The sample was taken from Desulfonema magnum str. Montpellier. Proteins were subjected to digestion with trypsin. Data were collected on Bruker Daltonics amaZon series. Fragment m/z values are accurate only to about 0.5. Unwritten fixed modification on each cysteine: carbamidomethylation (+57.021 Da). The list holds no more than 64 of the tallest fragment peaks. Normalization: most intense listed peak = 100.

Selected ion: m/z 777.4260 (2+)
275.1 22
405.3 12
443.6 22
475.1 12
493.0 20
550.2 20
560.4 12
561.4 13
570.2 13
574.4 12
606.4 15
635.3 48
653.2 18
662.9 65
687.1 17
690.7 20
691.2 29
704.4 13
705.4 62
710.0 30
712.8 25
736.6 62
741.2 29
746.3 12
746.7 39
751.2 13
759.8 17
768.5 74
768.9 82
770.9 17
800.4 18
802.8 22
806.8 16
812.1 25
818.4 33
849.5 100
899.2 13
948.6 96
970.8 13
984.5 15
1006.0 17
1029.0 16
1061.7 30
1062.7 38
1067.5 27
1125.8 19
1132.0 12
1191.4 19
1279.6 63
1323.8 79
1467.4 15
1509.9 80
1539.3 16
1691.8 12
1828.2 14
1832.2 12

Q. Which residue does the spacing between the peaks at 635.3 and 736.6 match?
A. Measured gap 101.3 versus residue mass 101.0: a match to threonine (T).

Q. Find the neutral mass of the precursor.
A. It is 1552.837 Da, since (m/z − 1.00728) × 2 gives that value.

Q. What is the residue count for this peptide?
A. Its length is 14 residues.

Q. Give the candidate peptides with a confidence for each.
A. TEFDIVLTTSGDKK
Reliability: 99%

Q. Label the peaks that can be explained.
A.
| m/z | ion |
|---|---|
| 275.1 | y2 |
| 475.1 | b4-H2O or y9 2+ |
| 493.0 | b4 |
| 606.4 | b5 |
| 635.3 | y6 |
| 704.4 | b13 2+ |
| 705.4 | b6 |
| 736.6 | y7 |
| 768.5 | precursor-H2O 2+ |
| 800.4 | b7-H2O |
| 818.4 | b7 |
| 849.5 | y8 |
| 948.6 | y9 |
| 1061.7 | y10 |
| 1279.6 | b12 |
| 1323.8 | y12 |